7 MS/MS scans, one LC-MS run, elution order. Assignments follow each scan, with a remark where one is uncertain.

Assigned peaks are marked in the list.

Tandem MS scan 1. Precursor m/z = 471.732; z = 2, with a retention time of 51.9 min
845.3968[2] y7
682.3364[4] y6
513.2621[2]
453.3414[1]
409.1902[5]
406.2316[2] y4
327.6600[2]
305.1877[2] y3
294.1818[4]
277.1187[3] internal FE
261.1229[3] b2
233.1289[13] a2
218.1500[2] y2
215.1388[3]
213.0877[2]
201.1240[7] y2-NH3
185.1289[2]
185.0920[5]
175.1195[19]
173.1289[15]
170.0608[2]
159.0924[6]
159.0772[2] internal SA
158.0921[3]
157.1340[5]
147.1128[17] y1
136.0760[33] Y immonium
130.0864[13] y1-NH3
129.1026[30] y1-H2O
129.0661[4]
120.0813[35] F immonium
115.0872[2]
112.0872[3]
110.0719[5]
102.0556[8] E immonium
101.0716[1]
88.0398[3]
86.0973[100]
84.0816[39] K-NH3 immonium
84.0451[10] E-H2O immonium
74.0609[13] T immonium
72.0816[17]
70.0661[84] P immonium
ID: PYFETSAK
Estimated confidence: highly likely, 85%
Precursor neutral mass: 941.449 Da; Cleavage: one end was not made by the enzyme; Stretches of unproven order: F3-E4

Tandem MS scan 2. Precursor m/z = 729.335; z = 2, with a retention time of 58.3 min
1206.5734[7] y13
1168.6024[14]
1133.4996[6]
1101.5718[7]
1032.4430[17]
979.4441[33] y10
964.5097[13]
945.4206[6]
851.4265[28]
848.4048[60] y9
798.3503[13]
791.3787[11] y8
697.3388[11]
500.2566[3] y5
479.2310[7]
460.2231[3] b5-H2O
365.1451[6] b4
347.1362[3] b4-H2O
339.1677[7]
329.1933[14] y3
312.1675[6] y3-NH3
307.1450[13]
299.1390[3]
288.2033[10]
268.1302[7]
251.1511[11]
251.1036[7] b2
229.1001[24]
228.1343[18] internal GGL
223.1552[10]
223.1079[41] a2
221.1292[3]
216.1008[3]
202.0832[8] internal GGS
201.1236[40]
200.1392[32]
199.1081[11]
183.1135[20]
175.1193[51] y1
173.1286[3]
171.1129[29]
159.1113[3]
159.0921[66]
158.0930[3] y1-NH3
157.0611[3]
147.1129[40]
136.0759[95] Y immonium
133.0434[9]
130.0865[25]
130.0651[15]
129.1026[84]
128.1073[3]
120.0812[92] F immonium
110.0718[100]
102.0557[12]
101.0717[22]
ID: SYGGLMGGSFGNPGR at M+1
Estimated confidence: almost certain, 99%
Precursor neutral mass: 1456.655 Da (M+1 peak); Stretches of unproven order: S1-Y2, G8-F10, G11-N12, P13-G14

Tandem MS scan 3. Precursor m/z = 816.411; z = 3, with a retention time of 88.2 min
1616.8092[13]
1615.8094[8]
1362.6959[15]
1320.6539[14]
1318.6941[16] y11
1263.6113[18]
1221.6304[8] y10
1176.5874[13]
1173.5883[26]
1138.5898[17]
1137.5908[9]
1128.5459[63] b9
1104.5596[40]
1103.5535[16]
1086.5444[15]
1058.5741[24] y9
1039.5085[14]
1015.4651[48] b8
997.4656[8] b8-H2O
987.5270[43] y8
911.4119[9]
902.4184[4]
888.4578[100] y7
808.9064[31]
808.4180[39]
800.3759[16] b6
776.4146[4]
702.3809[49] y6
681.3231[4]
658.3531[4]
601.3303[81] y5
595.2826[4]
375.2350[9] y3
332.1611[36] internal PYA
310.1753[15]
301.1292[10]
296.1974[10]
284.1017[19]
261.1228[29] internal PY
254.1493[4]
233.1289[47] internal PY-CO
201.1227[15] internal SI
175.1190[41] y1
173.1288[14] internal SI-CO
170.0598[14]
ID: ALYWHETNIPYAVWTPESIR at M+1
Estimated confidence: almost certain, 99%
Precursor neutral mass: 2446.211 Da (M+1 peak); Stretches of unproven order: A1-E6, T7-N8, P16-E17, S18-I19

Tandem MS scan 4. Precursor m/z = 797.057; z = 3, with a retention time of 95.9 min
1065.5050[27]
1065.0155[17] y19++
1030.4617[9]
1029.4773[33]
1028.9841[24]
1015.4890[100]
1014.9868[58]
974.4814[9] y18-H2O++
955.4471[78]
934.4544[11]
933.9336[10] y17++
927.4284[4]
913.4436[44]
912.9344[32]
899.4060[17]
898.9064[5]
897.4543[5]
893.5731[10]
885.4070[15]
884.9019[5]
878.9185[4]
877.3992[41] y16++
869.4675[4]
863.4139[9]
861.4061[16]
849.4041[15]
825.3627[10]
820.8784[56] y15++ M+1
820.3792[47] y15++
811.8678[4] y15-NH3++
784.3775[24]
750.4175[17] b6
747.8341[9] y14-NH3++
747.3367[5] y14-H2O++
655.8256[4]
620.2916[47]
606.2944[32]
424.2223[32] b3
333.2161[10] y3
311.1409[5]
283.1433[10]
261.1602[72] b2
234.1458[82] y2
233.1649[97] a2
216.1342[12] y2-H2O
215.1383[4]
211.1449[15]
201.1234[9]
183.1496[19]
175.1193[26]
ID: IFYVLNQPPEVWDGGVGFVSK with a potassium ion in place of a proton (+37.956 Da); the site is not settled
Estimated confidence: about even, 40%
Precursor neutral mass: 2388.149 Da

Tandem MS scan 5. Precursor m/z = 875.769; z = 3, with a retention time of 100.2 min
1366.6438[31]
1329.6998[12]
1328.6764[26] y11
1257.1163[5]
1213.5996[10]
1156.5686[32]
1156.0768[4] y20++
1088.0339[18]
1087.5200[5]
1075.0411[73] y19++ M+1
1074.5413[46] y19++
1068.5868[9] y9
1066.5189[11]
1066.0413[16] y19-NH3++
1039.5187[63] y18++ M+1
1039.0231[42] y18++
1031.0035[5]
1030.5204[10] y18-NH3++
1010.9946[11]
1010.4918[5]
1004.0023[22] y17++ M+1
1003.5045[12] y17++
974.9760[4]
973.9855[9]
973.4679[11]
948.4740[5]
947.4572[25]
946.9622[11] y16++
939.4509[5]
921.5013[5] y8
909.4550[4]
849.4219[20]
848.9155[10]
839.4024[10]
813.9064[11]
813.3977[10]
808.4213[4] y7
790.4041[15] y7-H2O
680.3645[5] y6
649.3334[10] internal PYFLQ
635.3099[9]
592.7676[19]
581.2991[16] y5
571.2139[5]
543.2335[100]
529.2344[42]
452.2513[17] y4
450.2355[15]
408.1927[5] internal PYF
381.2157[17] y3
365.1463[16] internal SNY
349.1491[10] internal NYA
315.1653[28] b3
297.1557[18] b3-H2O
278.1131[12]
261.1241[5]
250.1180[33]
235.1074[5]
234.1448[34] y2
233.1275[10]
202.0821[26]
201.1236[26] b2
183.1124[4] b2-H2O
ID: LSNYAALNAEVLPYFLQVEAFSK with a calcium ion in place of two protons (+37.947 Da) (unlocalised)
Estimated confidence: highly likely, 90%
Precursor neutral mass: 2624.285 Da

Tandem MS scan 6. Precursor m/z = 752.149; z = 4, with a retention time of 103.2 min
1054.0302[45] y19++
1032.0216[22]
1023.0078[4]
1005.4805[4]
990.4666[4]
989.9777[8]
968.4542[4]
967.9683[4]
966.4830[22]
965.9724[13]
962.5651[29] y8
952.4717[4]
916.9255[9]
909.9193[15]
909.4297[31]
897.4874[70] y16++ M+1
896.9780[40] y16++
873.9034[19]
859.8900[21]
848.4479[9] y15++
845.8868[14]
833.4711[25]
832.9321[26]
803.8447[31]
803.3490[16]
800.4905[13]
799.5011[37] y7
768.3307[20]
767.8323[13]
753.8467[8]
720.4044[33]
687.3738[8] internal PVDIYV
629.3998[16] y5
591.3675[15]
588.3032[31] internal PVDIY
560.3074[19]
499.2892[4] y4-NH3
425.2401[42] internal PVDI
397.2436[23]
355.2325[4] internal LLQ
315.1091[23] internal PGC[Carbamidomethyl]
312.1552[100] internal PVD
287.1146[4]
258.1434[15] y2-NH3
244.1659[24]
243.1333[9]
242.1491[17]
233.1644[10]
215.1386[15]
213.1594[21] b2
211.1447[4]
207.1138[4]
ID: IVPVDIYVPGC[Carbamidomethyl]PPTAEALLYGLLQLQK, carrying a calcium ion in place of two protons (+37.947 Da) at an undetermined site
Estimated confidence: about even, 40%
Precursor neutral mass: 3004.567 Da

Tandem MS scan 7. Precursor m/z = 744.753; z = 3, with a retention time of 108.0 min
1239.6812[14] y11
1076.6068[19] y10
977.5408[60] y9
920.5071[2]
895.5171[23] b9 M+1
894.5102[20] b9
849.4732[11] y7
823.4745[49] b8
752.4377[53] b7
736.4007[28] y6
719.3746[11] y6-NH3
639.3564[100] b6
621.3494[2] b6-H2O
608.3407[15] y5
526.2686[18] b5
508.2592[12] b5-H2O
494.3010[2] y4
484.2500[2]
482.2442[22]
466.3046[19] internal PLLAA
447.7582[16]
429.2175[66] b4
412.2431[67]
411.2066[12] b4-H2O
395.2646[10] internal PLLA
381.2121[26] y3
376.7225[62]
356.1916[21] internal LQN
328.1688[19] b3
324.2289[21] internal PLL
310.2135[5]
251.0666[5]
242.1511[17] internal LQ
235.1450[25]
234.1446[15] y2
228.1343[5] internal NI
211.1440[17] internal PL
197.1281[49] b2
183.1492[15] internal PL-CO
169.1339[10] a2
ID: [Delta:H(2)C(2)]-LGMTPLLAAVYVGALQNIFSK
Estimated confidence: highly likely, 90%
Precursor neutral mass: 2231.237 Da; Stretches of unproven order: L1-G2, G13-A14, S20-K21

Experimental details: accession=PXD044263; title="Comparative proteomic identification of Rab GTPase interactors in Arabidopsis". Species: Arabidopsis thaliana. The sample: strain: Col-0; material: roots; treatment: naphthyl acetic acid; dose: 5 µM; time: 3 days after treatment (17 days growth); medium: 0.3x Murashige and Skoog, 1% sucrose, liquid; extract: anti-GFP co-immunoprecipitation of crosslinked microsomes. Enzyme: trypsin. The instrument was Q Exactive.